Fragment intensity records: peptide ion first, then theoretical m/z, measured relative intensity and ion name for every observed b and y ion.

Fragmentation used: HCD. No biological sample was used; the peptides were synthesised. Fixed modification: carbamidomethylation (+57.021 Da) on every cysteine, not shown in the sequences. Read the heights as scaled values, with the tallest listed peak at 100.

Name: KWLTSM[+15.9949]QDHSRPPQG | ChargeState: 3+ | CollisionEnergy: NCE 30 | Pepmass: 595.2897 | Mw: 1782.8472
(301.151 : 2) <y3>
(315.182 : 9) <b2>
(389.701 : 12) <y7++>
(398.203 : 25) <y4>
(428.266 : 7) <b3>
(447.215 : 3) <y8++>
(511.244 : 1) <y9++>
(554.305 : 9) <y5>
(572.266 : 4) <b9++>
(584.762 : 3) <y10++>
(628.278 : 16) <y11++>
(641.337 : 20) <y6>
(678.802 : 45) <y12++>
(693.833 : 6) <b11++>
(735.344 : 100) <y13++>
(763.381 : 2) <b6>
(778.395 : 11) <y7>
(790.886 : 3) <b13++>
(828.383 : 92) <y14++>
(893.422 : 5) <y8>
(1006.466 : 2) <b8>
(1021.481 : 2) <y9>

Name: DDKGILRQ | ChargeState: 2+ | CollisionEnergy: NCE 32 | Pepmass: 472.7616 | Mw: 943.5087
(147.076 : 15) <y1>
(231.061 : 3) <b2>
(303.178 : 5) <y2>
(357.735 : 20) <y6++>
(359.156 : 2) <b3>
(399.727 : 4) <b7++>
(415.248 : 13) <y7++>
(416.178 : 5) <b4>
(416.262 : 17) <y3>
(529.262 : 3) <b5>
(529.346 : 13) <y4>
(586.367 : 100) <y5>
(714.462 : 8) <y6>
(798.447 : 2) <b7>
(829.489 : 1) <y7>

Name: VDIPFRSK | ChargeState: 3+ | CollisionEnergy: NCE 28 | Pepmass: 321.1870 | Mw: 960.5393
(147.113 : 4) <y1>
(215.103 : 4) <b2>
(317.687 : 74) <y5++>
(374.229 : 2) <y6++>
(390.246 : 6) <y3>
(537.314 : 29) <y4>
(634.367 : 100) <y5>

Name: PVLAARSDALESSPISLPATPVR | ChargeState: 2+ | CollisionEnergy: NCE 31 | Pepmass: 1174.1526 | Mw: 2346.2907
(175.119 : 33) <y1>
(640.378 : 33) <y6>
(810.447 : 100) <b8>
(1224.695 : 33) <y12>
(1537.858 : 67) <y15>

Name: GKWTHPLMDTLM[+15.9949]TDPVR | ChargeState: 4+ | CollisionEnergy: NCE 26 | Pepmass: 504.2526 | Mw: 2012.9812
(175.119 : 10) <y1>
(186.124 : 19) <b2>
(243.637 : 1) <y4++>
(274.187 : 2) <y2>
(294.161 : 2) <y5++>
(305.658 : 2) <b5++>
(367.679 : 10) <y6++>
(371.240 : 100) <y3>
(372.203 : 1) <b3>
(389.859 : 2) <b10+++>
(410.727 : 4) <b7++>
(473.251 : 2) <b4>
(476.247 : 6) <b8++>
(486.267 : 23) <y4>
(533.761 : 18) <b9++>
(584.284 : 70) <b10++>
(587.315 : 64) <y5>
(610.310 : 17) <b5>
(640.826 : 52) <b11++>
(714.344 : 8) <b12++>
(734.350 : 27) <y6>
(820.446 : 2) <b7>
(1066.514 : 2) <b9>
(1167.562 : 5) <b10>